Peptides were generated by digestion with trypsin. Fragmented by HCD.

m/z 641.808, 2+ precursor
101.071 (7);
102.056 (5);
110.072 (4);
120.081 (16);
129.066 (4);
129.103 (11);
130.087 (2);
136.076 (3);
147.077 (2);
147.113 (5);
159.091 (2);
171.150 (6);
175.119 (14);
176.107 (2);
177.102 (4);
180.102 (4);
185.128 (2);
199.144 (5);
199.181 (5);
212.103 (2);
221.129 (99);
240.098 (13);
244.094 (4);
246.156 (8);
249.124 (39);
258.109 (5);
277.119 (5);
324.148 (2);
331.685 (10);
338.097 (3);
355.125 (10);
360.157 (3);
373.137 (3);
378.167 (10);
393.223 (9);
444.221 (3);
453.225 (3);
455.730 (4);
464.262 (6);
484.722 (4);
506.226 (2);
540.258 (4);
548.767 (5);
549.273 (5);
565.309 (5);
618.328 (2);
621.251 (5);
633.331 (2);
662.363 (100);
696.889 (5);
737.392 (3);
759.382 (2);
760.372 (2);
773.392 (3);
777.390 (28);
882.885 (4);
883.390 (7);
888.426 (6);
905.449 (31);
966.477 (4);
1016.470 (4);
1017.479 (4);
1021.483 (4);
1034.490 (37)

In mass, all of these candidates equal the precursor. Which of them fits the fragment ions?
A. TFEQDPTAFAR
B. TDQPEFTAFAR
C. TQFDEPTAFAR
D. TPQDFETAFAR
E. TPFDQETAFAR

The answer is TFEQDPTAFAR, option A.

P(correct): 0.99
Explained peaks: 101.071 -> imm(Q), 102.056 -> imm(E), 120.081 -> imm(F), 175.119 -> y1, 221.129 -> a2, 240.098 -> int(EQ-H2O), 244.094 -> int(QD), 246.156 -> y2, 249.124 -> b2, 258.109 -> int(EQ), 277.119 -> int(FE), 331.685 -> y6²⁺, 355.125 -> int(EQD-H2O), 360.157 -> b3-H2O, 373.137 -> int(EQD), 378.167 -> b3, 393.223 -> y3, 444.221 -> y8-H2O²⁺, 453.225 -> y8²⁺, 464.262 -> y4, 506.226 -> b4, 565.309 -> y5, 621.251 -> b5, 662.363 -> y6, 759.382 -> y7-H2O, 777.390 -> y7, 888.426 -> y8-NH3, 905.449 -> y8, 1034.490 -> y9